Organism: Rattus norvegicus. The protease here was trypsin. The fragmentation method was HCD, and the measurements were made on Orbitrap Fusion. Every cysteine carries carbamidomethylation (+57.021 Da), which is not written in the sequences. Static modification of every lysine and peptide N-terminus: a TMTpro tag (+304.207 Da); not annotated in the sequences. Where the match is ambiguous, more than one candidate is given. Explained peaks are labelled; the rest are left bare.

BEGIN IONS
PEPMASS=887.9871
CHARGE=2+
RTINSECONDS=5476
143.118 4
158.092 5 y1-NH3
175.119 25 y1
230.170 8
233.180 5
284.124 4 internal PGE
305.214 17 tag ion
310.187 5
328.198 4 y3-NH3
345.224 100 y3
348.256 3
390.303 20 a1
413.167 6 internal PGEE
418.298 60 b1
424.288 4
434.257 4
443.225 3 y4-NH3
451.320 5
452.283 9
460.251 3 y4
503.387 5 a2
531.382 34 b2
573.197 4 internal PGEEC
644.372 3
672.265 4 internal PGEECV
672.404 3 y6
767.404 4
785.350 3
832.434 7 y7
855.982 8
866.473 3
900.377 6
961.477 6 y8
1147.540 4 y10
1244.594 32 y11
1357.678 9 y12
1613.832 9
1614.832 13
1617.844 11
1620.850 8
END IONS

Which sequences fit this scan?
LLPGEECVLDGLR
Reliability: very high

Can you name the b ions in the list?
b1 and b2.